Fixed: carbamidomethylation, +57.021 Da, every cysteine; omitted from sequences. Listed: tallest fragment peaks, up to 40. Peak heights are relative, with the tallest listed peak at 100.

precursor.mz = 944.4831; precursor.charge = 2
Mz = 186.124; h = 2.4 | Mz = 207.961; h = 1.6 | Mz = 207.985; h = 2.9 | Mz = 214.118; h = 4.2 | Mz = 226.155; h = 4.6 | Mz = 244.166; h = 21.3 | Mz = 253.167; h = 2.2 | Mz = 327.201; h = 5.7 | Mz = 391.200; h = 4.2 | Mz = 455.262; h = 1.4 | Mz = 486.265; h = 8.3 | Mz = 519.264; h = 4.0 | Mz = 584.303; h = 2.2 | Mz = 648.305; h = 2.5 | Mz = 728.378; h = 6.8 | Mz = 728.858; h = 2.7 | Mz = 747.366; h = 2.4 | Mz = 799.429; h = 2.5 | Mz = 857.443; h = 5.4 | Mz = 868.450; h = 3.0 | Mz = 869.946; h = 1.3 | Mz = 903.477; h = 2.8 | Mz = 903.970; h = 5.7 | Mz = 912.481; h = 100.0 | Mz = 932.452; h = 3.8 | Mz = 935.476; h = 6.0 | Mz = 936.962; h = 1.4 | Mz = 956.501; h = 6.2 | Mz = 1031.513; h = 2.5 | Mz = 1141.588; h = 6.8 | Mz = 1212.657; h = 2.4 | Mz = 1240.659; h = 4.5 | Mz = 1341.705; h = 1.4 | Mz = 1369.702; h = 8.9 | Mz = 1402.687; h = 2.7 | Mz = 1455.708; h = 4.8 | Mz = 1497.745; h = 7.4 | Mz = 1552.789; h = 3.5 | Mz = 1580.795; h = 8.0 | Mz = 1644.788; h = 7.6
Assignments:
- 226.155: y2-18
- 244.166: y2
- 253.167: b2-17
- 327.201: y3-64
- 391.200: y3
- 455.262: y4-64
- 486.265: b4
- 519.264: y4
- 584.303: y5-64
- 648.305: y5
- 747.366: y6
- 857.443: b7
- 868.450: y8-64
- 912.481: p-64^2
- 932.452: y8
- 935.476: p-18^2
- 956.501: b8
- 1031.513: y9
- 1141.588: b10
- 1212.657: a11
- 1240.659: b11
- 1341.705: a12
- 1369.702: b12
- 1402.687: y12
- 1497.745: b13
- 1580.795: b14-64
- 1644.788: b14
Sequences that fit:
  LRTDLEEVGQVEQM[Oxidation]PK (confident, 99%)
Mass error: +5.8 ppm
Intensity explained: 85%
Cleavages seen: 8 of 15
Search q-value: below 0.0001
Order not shown by the fragments: L1-D4, L5-E7, G9-Q10, P15-K16

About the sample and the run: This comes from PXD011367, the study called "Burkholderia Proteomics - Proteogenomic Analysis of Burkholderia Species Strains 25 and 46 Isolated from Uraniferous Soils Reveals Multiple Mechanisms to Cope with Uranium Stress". Sample species: Burkholderia sp. H5.7(2011). Sample conditions: strain: SRS-46; genome: SAMN08567954; material: cells; treatment: untreated (no uranium); dose: 0 µM uranium; time: 1 day; medium: 4 M medium with 0.04% yeast extract. Enzyme used for proteolysis: trypsin. These spectra were measured on Q Exactive.